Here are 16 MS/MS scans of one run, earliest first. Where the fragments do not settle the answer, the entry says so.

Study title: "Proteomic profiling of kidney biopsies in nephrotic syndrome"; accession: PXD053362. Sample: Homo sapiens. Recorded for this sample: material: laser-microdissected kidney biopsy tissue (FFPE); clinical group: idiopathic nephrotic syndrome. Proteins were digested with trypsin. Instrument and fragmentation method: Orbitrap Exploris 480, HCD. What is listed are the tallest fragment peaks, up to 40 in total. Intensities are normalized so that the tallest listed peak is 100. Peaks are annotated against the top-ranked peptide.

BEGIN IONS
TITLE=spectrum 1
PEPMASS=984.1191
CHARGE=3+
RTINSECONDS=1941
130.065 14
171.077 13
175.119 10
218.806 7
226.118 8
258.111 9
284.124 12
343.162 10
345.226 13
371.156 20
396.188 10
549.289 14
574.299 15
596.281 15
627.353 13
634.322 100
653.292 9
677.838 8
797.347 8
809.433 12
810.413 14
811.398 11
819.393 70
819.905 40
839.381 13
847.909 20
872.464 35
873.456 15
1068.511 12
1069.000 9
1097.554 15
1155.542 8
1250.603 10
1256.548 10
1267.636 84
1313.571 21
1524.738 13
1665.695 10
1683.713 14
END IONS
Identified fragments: y13++ (634.32) | y13 (1267.64) | y17++ (819.39) | y9 (872.46) | b16 (1313.57) | SGP[Oxidation]P[Oxidation] internal (371.16) | y18++ (847.91) | y11 (1097.55) | b20 (1683.71) | y11++ (549.29) | y3 (345.23) | y16 (1524.74) | y18-NH3++ (839.38) | P[Oxidation]G internal (171.08) | y6 (627.35) | GP[Oxidation]P[Oxidation] internal (284.12) | y23++ (1068.51) | y1 (175.12) | y13-NH3 (1250.60) | b20-H2O (1665.70) | P[Oxidation]GPQ internal (396.19) | b15 (1256.55) | PTGS internal (343.16) | GSP[Oxidation] internal (258.11) | b8-H2O (653.29) | b10-H2O (797.35) | y14++ (677.84) | PQ internal (226.12)
Matches:
1. GPTGSP[Oxidation]GTSGP[Oxidation]P[Oxidation]GSAGP[Oxidation]P[Oxidation]GSP[Oxidation]GPQGSTGPQGIR (very low)
2. GP[Oxidation]TGSPGTSGP[Oxidation]P[Oxidation]GSAGP[Oxidation]P[Oxidation]GSP[Oxidation]GPQGSTGPQGIR (very low)
The doubt is over which residue is modified.

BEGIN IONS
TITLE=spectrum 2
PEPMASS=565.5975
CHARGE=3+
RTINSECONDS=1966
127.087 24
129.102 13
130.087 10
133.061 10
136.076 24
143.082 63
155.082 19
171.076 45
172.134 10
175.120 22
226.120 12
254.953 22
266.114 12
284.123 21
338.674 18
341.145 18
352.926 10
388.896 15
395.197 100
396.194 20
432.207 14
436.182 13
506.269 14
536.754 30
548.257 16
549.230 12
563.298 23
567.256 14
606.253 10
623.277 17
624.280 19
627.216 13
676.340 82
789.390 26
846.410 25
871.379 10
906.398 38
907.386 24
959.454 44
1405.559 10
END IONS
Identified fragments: y7++ (395.20) | y6 (676.34) | a2 (143.08) | b2 (171.08) | y9 (959.45) | b10 (906.40) | y10++ (536.75) | y7 (789.39) | y8 (846.41) | GP-CO internal (127.09) | y5 (563.30) | y1 (175.12) | b3 (284.12) | GP internal (155.08) | y6++ (338.67) | b4 (341.15) | b7 (623.28) | y4 (506.27) | b6-NH3 (549.23) | b3-H2O (266.11) | PQ internal (226.12) | b7-NH3 (606.25)
Matches:
1. GP[Oxidation]P[Oxidation]GPQGP[Oxidation]P[Oxidation]GP[Oxidation]P[Oxidation]GPSFR (medium)

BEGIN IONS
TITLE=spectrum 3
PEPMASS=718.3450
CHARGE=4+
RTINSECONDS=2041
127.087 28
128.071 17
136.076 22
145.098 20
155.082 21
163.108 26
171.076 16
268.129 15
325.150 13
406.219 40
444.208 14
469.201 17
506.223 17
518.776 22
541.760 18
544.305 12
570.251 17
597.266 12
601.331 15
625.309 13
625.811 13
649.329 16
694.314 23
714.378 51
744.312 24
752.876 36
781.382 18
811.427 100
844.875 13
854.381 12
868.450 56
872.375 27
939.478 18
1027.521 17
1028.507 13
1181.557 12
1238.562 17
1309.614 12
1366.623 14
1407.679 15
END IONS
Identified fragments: y8 (811.43) | y9 (868.45) | y7 (714.38) | y8++ (406.22) | y17++ (752.88) | GP-CO internal (127.09) | y11++ (518.78) | GP internal (155.08) | y10 (939.48) | y18++ (781.38) | b14 (1238.56) | P[Oxidation]GP[Oxidation]QG internal (469.20) | b13++ (570.25) | P[Oxidation]G internal (171.08) | GPP[Oxidation] internal (268.13) | y6 (601.33) | y16 (1407.68) | EKGE internal (444.21) | b16 (1366.62) | GPP[Oxidation]G internal (325.15) | b15 (1309.61) | y5 (544.31)
Matches:
1. GAP[Oxidation]GEKGEGGP[Oxidation]P[Oxidation]GVAGPP[Oxidation]GGSGPAGPP[Oxidation]GP[Oxidation]QGVK (very low)

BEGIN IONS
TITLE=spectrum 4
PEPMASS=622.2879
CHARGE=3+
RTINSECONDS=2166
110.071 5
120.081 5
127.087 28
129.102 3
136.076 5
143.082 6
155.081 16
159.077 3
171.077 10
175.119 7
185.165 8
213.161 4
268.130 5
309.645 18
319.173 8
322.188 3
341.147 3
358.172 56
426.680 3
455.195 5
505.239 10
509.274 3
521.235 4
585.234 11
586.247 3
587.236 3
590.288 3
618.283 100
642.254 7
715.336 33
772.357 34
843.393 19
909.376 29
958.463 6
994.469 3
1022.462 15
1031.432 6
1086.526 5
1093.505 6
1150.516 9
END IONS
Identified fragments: y6 (618.28) | y7++ (358.17) | y8 (772.36) | y7 (715.34) | b10 (909.38) | GP-CO internal (127.09) | y9 (843.39) | y6++ (309.65) | GP internal (155.08) | b11 (1022.46) | b6 (585.23) | y5 (505.24) | b2 (171.08) | b13 (1150.52) | y3 (319.17) | b7 (642.25) | y1 (175.12) | b11-CH4SO (958.46) | b12 (1093.51) | a2 (143.08) | b13-CH4SO (1086.53) | P[Oxidation]GP internal (268.13) | b6-CH4SO (521.24) | b4 (341.15) | PP[Oxidation]GLAG internal (509.27) | a11 (994.47)
Matches:
1. GP[Oxidation]P[Oxidation]GPM[Oxidation]GPP[Oxidation]GLAGPP[Oxidation]GESGR (very low)
2. GPP[Oxidation]GP[Oxidation]M[Oxidation]GPP[Oxidation]GLAGPP[Oxidation]GESGR (very low)
3. GP[Oxidation]P[Oxidation]GP[Oxidation]MGPP[Oxidation]GLAGPP[Oxidation]GESGR (very low)
The doubt is over which residue is modified.

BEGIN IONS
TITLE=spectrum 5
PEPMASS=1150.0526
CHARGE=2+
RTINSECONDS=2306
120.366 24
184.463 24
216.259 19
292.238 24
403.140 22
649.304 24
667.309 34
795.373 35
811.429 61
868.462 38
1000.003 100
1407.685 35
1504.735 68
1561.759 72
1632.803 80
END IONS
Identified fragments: y23++ (1000.00) | y19 (1632.80) | y18 (1561.76) | y17 (1504.74) | y8 (811.43) | y9 (868.46) | b10 (795.37) | y16 (1407.69) | b8 (667.31) | b8-H2O (649.30)
Matches:
1. GEGGPP[Oxidation]GVAGPP[Oxidation]GGSGPAGP[Oxidation]P[Oxidation]GPQGVK (very low)
2. GEGGPP[Oxidation]GVAGPP[Oxidation]GGSGPAGPP[Oxidation]GP[Oxidation]QGVK (very low)
The doubt is over which residue is modified.

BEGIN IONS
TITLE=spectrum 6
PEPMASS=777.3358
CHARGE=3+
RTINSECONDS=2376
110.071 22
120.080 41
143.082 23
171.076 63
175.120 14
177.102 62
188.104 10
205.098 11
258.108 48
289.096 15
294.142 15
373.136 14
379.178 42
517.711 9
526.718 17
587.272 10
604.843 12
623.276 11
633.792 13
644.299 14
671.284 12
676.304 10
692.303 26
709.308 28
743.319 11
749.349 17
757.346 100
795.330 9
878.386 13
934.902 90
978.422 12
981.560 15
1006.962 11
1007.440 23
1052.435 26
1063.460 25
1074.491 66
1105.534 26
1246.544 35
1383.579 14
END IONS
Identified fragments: y7 (757.35) | y18++ (934.90) | y10 (1074.49) | P[Oxidation]G internal (171.08) | a2 (177.10) | P[Oxidation]GS internal (258.11) | y7++ (379.18) | immonium F (120.08) | y12 (1246.54) | y21+++ (709.31) | y13++ (692.30) | y21++ (1063.46) | P[Oxidation]G-CO internal (143.08) | immonium H (110.07) | y5++ (294.14) | y13 (1383.58) | P[Oxidation]GSD internal (373.14) | y1 (175.12) | y6 (644.30) | y17++ (878.39) | y19++ (978.42) | P[Oxidation]GSDIH internal (623.28) | b2 (205.10) | y5 (587.27)
Matches:
1. GFP[Oxidation]GSP[Oxidation]GSDIHGDP[Oxidation]GFP[Oxidation]GP[Oxidation]P[Oxidation]GER (medium)

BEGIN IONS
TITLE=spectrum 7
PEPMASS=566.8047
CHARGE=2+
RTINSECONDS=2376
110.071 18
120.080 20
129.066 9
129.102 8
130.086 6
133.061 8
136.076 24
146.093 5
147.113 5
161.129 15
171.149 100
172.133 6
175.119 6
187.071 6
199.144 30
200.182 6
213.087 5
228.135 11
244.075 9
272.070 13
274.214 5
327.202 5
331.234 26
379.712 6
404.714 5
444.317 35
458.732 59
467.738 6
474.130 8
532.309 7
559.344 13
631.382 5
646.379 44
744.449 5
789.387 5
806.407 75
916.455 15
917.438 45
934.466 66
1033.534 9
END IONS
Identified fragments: -
Matches: no peptide assigned

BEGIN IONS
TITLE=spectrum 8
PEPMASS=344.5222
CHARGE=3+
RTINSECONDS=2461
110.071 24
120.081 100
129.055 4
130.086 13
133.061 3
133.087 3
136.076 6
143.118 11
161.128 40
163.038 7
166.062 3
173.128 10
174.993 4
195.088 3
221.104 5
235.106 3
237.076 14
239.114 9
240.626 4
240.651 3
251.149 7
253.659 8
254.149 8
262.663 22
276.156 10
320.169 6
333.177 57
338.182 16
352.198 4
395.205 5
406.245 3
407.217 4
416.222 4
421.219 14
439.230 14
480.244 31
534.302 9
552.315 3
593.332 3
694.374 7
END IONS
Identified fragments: -
Matches: none found

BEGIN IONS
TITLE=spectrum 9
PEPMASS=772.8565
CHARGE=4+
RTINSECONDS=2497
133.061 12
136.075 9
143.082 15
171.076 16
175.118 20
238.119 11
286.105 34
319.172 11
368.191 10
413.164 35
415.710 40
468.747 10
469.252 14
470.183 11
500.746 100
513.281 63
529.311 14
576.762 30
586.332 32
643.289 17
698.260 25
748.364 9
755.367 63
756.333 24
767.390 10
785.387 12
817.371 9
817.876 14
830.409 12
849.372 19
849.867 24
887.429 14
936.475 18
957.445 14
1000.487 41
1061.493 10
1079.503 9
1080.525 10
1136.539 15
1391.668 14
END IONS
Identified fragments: y10++ (500.75) | y10 (1000.49) | y8++ (415.71) | P[Oxidation]P[Oxidation]GE internal (413.16) | y6 (586.33) | y17++ iso1 (849.87) | y1 (175.12) | y17++ (849.37) | y13++ (643.29) | GP[Oxidation] internal (171.08) | GP[Oxidation]-CO internal (143.08) | b13 (1136.54) | y9 (887.43) | b16 (1391.67) | y5 (529.31) | y17-CH4SO++ iso1 (817.88) | y8 (830.41) | P[Oxidation]GEP[Oxidation]G internal (470.18) | y3 (319.17) | b12-H2O (1061.49) | y10-CH4SO++ (468.75) | y17-CH4SO++ (817.37) | b12 (1079.50) | b8-H2O (748.36)
Matches:
1. GPQGLQGQQGGAGPTGP[Oxidation]P[Oxidation]GEP[Oxidation]GDP[Oxidation]GPM[Oxidation]GPIGSR (very low)
2. GPQGLQGQQGGAGPTGP[Oxidation]P[Oxidation]GEP[Oxidation]GDP[Oxidation]GP[Oxidation]MGPIGSR (very low)
The doubt is over which residue is modified.

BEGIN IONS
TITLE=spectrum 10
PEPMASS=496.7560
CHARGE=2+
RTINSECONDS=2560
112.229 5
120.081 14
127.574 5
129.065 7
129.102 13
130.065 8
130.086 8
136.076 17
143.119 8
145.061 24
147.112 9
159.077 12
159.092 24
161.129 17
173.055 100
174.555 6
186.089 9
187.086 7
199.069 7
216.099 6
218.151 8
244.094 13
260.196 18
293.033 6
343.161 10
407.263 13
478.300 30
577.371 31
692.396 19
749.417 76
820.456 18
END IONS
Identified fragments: -
Matches: unassigned

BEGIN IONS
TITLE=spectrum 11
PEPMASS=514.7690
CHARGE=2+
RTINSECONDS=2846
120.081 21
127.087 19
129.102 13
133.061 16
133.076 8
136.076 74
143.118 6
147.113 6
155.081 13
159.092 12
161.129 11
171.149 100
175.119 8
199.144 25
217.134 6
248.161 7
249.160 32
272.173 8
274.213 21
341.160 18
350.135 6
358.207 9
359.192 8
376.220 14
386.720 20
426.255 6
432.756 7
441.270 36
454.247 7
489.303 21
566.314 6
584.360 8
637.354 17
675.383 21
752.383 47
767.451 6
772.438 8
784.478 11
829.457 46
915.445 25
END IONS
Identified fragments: immonium Y (136.08) | y6 (752.38) | a2 (249.16) | y7 (915.45) | y2 (274.21) | y5 (637.35) | y1 (161.13) | y4 (566.31) | YDA internal (350.14) | y1-H2O (143.12)
Matches:
1. LYDAYELK[Methyl] (low)
2. LYDAYE[Methyl]LK (very low)
The doubt is over which residue is modified.

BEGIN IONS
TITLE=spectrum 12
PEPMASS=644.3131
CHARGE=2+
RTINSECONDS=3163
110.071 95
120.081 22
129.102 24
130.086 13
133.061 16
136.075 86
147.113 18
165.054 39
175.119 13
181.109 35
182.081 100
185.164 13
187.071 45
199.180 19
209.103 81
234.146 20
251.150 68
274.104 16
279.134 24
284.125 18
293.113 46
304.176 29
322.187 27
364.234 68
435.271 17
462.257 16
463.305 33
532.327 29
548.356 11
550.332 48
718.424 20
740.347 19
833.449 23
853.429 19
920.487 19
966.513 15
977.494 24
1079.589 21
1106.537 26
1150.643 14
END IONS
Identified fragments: y1 (182.08) | immonium H (110.07) | immonium Y (136.08) | b3 (364.23) | b2 (251.15) | b5 (550.33) | y2-H2O (293.11) | AD internal (187.07) | b4 (463.31) | b5-H2O (532.33) | b11 (1106.54) | b10 (977.49) | b8 (833.45) | b7 (718.42) | b9 (920.49) | PAD internal (284.13) | ADS internal (274.10)
Matches:
1. LHLVSPADSGEY (high)
Intensity explained: 59% | Bond coverage: 9 of 11 | Order not shown by the fragments: L1-H2, P6-A7

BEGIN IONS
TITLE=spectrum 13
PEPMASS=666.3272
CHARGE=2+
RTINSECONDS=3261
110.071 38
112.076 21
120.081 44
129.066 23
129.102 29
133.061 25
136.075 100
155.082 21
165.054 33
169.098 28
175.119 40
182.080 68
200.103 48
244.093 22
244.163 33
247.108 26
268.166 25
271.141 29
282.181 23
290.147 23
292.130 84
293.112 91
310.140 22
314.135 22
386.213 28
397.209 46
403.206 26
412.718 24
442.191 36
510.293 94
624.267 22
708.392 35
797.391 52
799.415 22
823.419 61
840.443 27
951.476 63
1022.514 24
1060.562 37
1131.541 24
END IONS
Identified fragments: immonium Y (136.08) | b5 (510.29) | y2-NH3 (293.11) | y2-H2O (292.13) | y1 (182.08) | b9 (951.48) | b8 (823.42) | PAVE internal (397.21) | PTDQ internal (442.19) | b7 (708.39) | PAV internal (268.17) | b10 (1022.51) | b3 (282.18) | y2 (310.14) | PTD internal (314.14) | y5 (624.27)
Matches:
1. LPAVEPTDQAQY (high)
Intensity explained: 53% | Bond coverage: 7 of 11 | Order not shown by the fragments: L1-A3, V4-E5, P6-T7

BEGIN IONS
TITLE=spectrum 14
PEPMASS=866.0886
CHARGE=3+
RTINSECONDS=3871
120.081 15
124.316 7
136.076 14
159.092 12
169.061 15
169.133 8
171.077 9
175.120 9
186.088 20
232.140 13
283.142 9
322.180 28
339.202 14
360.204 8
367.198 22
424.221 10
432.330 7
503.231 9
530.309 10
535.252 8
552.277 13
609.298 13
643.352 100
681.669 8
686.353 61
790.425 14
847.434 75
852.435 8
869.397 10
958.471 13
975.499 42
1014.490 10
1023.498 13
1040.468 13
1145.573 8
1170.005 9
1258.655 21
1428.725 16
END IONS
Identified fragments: y6 (643.35) | y8 (847.43) | y13++ (686.35) | y9 (975.50) | y6++ (322.18) | P[Oxidation]GPV internal (367.20) | y12 (1258.66) | b2 (186.09) | y14 (1428.73) | b2-NH3 (169.06) | immonium F (120.08) | y7 (790.43) | immonium Y (136.08) | b6 (552.28) | y2 (232.14) | b7 (609.30) | y9-NH3 (958.47) | y8++ (424.22) | y20-NH3++ (1014.49) | y5 (530.31) | P[Oxidation]G internal (171.08) | y1 (175.12) | GPQ internal (283.14) | y3 (360.20) | b6-NH3 (535.25)
Matches:
1. GQP[Oxidation]GPVGPQGYNGP[Oxidation]P[Oxidation]GLQGFP[Oxidation]GLQGR (medium)
2. GQPGP[Oxidation]VGPQGYNGP[Oxidation]P[Oxidation]GLQGFP[Oxidation]GLQGR (very low)
The doubt is over which residue is modified.

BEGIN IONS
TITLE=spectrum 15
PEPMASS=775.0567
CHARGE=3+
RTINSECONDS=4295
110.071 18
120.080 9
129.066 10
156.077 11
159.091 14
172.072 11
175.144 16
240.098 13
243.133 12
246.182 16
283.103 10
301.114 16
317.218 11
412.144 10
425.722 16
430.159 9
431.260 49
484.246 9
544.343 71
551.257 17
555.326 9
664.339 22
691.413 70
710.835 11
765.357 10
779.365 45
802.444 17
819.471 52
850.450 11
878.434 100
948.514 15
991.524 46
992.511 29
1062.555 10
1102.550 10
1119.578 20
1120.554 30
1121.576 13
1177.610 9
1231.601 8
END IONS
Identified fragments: y7 (878.43) | y2 (246.18) | immonium W (159.09) | y9 (1121.58) | y6 (765.36) | b5 (555.33)
Matches:
1. AKINQGWLDSSRSLM[Oxidation]EQDVK via the M+2 peak (low)

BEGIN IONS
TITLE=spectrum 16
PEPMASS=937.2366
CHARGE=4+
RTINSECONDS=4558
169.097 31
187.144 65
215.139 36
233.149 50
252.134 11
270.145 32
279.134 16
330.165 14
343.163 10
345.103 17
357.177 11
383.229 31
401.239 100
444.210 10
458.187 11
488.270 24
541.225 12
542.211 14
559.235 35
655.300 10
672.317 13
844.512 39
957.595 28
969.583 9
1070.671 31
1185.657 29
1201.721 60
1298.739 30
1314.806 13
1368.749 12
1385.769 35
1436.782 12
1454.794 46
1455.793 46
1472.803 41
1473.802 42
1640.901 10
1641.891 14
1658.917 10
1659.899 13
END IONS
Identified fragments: -
Matches: no reliable match